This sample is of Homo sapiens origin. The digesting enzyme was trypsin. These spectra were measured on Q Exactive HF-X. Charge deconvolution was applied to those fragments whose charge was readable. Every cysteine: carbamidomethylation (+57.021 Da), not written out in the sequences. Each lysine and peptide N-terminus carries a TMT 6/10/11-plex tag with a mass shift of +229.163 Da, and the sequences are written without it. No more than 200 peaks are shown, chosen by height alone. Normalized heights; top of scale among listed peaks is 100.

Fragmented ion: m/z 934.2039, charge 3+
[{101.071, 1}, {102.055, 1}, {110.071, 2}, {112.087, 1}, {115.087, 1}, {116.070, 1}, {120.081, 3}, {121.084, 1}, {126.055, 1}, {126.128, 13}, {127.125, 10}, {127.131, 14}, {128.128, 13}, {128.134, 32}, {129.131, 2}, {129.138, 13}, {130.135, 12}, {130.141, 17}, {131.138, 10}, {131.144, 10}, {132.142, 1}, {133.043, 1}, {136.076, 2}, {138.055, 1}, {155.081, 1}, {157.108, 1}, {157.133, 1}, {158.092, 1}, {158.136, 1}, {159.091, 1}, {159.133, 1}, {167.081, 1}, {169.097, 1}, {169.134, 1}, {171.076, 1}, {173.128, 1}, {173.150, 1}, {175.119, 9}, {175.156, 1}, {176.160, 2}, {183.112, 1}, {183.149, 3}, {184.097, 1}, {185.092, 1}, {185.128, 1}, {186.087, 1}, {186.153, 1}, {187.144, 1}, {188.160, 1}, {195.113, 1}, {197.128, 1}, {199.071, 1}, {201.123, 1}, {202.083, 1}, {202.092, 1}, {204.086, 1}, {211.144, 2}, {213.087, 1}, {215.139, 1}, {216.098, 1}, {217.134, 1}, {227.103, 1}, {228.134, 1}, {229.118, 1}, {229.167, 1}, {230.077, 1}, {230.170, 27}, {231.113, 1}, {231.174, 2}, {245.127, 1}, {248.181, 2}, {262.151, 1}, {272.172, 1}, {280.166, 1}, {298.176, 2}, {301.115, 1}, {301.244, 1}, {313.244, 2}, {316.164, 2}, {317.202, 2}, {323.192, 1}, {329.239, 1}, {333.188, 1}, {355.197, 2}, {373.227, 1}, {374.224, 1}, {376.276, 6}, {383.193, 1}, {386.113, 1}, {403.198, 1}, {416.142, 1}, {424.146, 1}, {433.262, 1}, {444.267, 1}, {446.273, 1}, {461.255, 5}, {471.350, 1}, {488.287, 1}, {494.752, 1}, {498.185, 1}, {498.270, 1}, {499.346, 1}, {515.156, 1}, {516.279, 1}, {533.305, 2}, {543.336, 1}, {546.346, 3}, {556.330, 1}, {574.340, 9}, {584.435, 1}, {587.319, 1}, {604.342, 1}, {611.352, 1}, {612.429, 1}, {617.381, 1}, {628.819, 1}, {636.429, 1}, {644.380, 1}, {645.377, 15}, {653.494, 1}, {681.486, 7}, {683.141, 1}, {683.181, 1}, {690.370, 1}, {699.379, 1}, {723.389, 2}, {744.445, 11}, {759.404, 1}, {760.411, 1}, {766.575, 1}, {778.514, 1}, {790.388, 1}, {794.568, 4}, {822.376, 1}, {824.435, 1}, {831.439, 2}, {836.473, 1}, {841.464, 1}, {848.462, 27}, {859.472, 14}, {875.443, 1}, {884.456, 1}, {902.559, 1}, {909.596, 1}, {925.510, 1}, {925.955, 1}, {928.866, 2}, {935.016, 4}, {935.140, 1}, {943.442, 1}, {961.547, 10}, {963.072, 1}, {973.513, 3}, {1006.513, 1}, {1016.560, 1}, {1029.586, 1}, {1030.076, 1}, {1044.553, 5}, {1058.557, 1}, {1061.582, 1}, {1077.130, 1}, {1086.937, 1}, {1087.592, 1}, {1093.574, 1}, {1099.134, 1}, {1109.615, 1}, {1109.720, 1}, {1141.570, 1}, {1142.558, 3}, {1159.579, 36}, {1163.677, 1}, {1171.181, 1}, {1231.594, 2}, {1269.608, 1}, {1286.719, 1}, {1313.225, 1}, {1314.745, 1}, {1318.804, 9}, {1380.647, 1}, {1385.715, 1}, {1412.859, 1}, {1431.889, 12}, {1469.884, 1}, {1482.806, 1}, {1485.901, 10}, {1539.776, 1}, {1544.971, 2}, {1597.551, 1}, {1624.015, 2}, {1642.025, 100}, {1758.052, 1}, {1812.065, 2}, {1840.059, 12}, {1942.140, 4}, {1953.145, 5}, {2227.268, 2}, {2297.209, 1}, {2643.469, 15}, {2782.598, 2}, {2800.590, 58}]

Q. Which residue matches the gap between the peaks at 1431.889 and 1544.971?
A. The gap is 113.082, which matches leucine or isoleucine (L/I), residue mass 113.084.

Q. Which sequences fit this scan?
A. SGSLAVDNADPILKIPFASLASR
ID confidence: 99%

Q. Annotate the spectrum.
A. 175.119: y1, 262.151: y2, 333.188: y3, 446.273: y4, 533.305: y5, 604.342: y6, 848.462: y8, 961.547: y9, 1318.804: y10, 1431.889: y11, 1544.971: y12, 1642.025: y13, 1942.140: y16, 2227.268: y19, 317.202: b1, 374.224: b2, 461.255: b3, 574.340: b4, 645.377: b5, 744.445: b6, 859.472: b7, 973.513: b8, 1044.553: b9, 1159.579: b10, 1482.806: b13, 1840.059: b14, 1953.145: b15, 1099.134: b17 2+, 157.108: y1-H2O, 158.092: y1-NH3, 245.127: y2-NH3, 316.164: y3-NH3, 516.279: y5-NH3, 587.319: y6-NH3, 831.439: y8-NH3, 1624.015: y13-H2O, 556.330: b4-H2O, 841.464: b7-H2O, 1141.570: b10-H2O, 1142.558: b10-NH3, 433.262: a3, 546.346: a4, 617.381: a5, 1016.560: a9, 1812.065: a14, 2800.590: prec, 157.133: int LA-CO, 173.128: int SL-CO, 183.112: int SL-H2O, 183.149: int PI-CO, 185.092: int DP-CO, 185.128: int LA, 186.087: int NA, 201.123: int SL, 202.083: int DN-CO, 211.144: int PI, 213.087: int DP, 230.077: int DN, 301.115: int DNA, 403.198: int PFAS, 416.142: int DNAD, 471.350: int LK, 584.435: int ILK, 681.486: int PILK, 794.568: int PILKI, 112.087: immonium R-NH3, 120.081: immonium F, 230.170: intact tag, 126.128: tag reporter, 127.125: tag reporter, 127.131: tag reporter, 128.128: tag reporter, 128.134: tag reporter, 129.131: tag reporter, 129.138: tag reporter, 130.135: tag reporter, 130.141: tag reporter, 131.138: tag reporter, 131.144: tag reporter, 121.084: immonium F isotope, 132.142: tag reporter isotope, 231.174: intact tag isotope

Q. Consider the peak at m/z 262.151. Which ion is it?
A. That's y2 at m/z 262.151, in other words the last 2 residues (SR), charge 1+.

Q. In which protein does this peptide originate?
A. Glycogen debranching enzyme (AGL, P35573), residues 876 to 898.